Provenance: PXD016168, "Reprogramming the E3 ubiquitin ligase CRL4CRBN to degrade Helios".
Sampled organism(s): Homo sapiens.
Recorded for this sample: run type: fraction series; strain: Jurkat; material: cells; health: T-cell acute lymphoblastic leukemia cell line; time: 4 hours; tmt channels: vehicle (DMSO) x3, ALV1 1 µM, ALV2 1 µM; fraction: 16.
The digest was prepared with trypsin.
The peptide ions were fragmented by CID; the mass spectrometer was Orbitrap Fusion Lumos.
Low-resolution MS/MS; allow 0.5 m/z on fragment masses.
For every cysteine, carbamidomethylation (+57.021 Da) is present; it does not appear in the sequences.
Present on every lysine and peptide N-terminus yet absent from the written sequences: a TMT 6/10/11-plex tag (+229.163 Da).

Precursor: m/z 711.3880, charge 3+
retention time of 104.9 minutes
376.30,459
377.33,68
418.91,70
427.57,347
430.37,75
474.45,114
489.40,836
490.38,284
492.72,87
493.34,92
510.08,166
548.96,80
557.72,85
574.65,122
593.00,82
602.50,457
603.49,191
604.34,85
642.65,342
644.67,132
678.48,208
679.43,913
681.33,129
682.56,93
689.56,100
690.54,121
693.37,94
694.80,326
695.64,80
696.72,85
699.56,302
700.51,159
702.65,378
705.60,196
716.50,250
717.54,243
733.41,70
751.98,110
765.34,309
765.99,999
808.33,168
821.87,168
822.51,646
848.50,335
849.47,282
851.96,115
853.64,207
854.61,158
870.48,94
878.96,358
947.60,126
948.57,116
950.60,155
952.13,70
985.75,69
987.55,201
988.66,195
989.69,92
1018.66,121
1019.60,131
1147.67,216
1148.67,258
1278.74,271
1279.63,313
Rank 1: TVSSEDVAEMHNILK isolated at M+1 (probable); alternatively M[Oxidation]QTENLGVVYYVNK (unlikely)
The fragments do not clearly separate these candidates.
Modified residues: only the fixed ones; Molecular formula: C86[13C]8H157N21[15N]2O30S; Calculated mass: 2130.1396 Da; Share of listed intensity explained: 41%; Bond coverage: 12 of 14; Neutral mass: 2131.142 Da (M+1 peak)
Matched peaks under the best match: 376.30 is y(1) | 489.40 is y(2) | 602.50 is y(3) | 716.50 is y(4) | 853.64 is y(5) | 427.57 is y(5)²⁺ | 557.72 is y(7)²⁺ | 593.00 is y(8)²⁺ | 642.65 is y(9)²⁺ | 808.33 is y(12)²⁺ | 430.37 is b(2) | 733.41 is b(5) | 848.50 is b(6) | 947.60 is b(7) | 474.45 is b(7)²⁺ | 1018.66 is b(8) | 1147.67 is b(9) | 574.65 is b(9)²⁺ | 1278.74 is b(10) | 765.34 is b(12)²⁺ | 821.87 is b(13)²⁺ | 510.08 is b(8)²⁺ or y(11)³⁺ | 377.33 is y(1) iso1 | 490.38 is y(2) iso1 | 603.49 is y(3) iso1